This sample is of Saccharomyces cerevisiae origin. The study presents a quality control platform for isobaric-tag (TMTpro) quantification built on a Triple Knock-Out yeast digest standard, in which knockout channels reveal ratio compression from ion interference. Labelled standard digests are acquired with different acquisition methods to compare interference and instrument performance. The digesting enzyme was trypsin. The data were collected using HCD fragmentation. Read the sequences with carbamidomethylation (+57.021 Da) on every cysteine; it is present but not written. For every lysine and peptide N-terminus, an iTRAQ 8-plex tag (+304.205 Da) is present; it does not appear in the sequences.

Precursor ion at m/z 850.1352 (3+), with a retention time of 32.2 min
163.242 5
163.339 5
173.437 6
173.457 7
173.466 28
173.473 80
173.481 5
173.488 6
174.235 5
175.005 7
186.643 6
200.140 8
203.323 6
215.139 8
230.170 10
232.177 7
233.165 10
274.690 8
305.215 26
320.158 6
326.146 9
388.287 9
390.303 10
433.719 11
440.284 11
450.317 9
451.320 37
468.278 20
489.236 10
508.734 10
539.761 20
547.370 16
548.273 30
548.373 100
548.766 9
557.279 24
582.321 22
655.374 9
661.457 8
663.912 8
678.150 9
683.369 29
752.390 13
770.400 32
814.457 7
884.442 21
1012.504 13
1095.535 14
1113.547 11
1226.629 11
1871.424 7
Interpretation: YNTSNQTLFLETGNLPK
Match confidence: very strong, 99%
Calculated monoisotopic mass: 2547.3794 Da
Mass error: +1.7 ppm
Cleavages seen: 11 of 16
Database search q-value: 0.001
Source protein: Intracellular protein transport protein USO1 (USO1, P25386)
Protein positions: 261-277
Protein's organism: Saccharomyces cerevisiae
Observed mass: 2547.384 Da
Order not fixed by the main ion series: F9-N14
Peaks accounted for:
  215.14 internal-TL
  274.69 y2++
  305.22 tag ion
  440.28 a1+
  451.32 y1+
  468.28 b1+
  548.37 y2+
  582.32 b2+
  655.37 a3+
  661.46 y3+
  683.37 b3+
  752.39 b4-H2O+
  770.40 b4+
  884.44 b5+
  1012.50 b6+
  1095.54 b7-H2O+
  1113.55 b7+
  1226.63 b8+